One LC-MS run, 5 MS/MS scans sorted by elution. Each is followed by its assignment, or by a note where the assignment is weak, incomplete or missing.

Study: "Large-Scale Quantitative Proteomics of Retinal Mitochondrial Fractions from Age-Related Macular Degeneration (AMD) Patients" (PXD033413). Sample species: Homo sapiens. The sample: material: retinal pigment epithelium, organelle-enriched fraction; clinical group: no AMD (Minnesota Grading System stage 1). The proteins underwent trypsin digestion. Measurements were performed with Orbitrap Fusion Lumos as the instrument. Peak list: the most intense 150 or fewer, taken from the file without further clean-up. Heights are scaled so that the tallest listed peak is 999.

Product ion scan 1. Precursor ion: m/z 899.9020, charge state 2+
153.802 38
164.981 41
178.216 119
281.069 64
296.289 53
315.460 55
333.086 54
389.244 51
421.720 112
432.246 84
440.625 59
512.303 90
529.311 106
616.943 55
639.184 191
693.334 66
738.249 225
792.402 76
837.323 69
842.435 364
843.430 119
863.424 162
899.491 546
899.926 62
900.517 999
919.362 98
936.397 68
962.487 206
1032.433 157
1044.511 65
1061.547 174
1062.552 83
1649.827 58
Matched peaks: b6 at 738.249 | y9 at 962.487 | b5 at 639.184 | y10 at 1061.547 | y8 at 863.424 | b8-NH3 at 919.362 | y10 13C at 1062.552 | b7 at 837.323 | b8 at 936.397 | b2 at 281.069
Proposed sequence: C(+39.99)HEDNVVVAVDSTTNR (40%)

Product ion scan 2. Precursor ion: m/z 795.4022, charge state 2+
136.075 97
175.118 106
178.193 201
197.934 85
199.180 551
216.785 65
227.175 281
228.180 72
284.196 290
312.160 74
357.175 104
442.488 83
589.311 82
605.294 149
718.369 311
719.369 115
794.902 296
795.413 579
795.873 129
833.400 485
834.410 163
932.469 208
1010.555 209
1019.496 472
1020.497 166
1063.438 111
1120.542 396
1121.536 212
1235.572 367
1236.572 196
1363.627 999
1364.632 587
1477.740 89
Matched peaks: y13 at 1363.627 | y13 13C at 1364.632 | a2 at 199.180 | y7 at 833.400 | y9 at 1019.496 | y10 at 1120.542 | y11 at 1235.572 | y6 at 718.369 | b3 at 284.196 | b2 at 227.175 | y10 13C at 1121.536 | y8 at 932.469 | y11 13C at 1236.572 | y9 13C at 1020.497 | y7 13C at 834.410 | y5 at 605.294 | y6 13C at 719.369 | y1 at 175.118 | LGAD internal at 357.175 | b2 13C at 228.180
Proposed sequence: ILGADTSVDLE(+14.02)ETGR (45%); alternatively ILGADTSVDLEE(+14.02)TGR (40%)

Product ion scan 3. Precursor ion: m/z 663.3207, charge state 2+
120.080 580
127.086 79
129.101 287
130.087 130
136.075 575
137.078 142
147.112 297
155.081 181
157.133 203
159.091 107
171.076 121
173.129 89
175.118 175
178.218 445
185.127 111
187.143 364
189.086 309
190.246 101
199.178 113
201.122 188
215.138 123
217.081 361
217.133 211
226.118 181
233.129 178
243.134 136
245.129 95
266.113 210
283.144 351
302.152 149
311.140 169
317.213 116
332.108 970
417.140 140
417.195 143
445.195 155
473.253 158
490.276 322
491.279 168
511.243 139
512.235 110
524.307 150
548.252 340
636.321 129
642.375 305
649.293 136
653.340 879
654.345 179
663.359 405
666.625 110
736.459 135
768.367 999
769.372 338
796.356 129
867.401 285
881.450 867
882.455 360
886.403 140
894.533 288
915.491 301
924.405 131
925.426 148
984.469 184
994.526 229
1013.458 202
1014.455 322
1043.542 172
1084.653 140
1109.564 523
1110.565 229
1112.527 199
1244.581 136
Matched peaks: y6 at 768.367 | b3 at 332.108 | y5 at 653.340 | y7 at 881.450 | imm F at 120.080 | imm Y at 136.075 | y9 at 1109.564 | b2 at 217.081 | y7 13C at 882.455 | y6 13C at 769.372 | y4 at 490.276 | a2 at 189.086 | y9 13C at 1110.565 | y8 at 994.526 | PF-CO internal at 217.133 | GP internal at 155.081 | y5 13C at 654.345 | y4 13C at 491.279 | y4-NH3 at 473.253 | b4 at 445.195 | GPF internal at 302.152 | a4 at 417.195 | imm Y 13C at 137.078 | PF internal at 245.129 | GP-CO internal at 127.086
Proposed sequence: SEDLLDYGPFR(+14.02) (30%)

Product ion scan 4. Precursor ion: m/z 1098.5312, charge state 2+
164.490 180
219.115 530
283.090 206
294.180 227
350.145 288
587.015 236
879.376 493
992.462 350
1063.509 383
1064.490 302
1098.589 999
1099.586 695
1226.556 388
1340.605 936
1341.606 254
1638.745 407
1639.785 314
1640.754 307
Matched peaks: y11 at 1340.605 | a2 at 219.115 | y7 at 879.376 | y14 at 1638.745 | y10 at 1226.556 | y9 at 1063.509 | y8 at 992.462 | y11 13C at 1341.606
Proposed sequence: M(+15.99)VPTINAINYALGNE(+14.02)MVC(+57.02)R (25%); alternatively M(+15.99)VPTINAINYALGNEMVC(+57.02)R(+14.02) (10%)

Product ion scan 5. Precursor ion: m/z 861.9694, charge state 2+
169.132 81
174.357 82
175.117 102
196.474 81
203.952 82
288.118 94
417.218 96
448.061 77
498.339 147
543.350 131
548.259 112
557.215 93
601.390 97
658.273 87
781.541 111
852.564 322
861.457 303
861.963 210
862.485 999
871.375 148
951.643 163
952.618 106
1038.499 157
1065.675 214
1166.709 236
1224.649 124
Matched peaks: y8 at 852.564 | y11 at 1166.709 | y10 at 1065.675 | y9 at 951.643 | b7 at 871.375 | y4 at 498.339 | y7 at 781.541 | y1 at 175.117 | b4 at 557.215 | b5 at 658.273
Proposed sequence: C(+39.99)YLHTNVALVAPLLR (70%)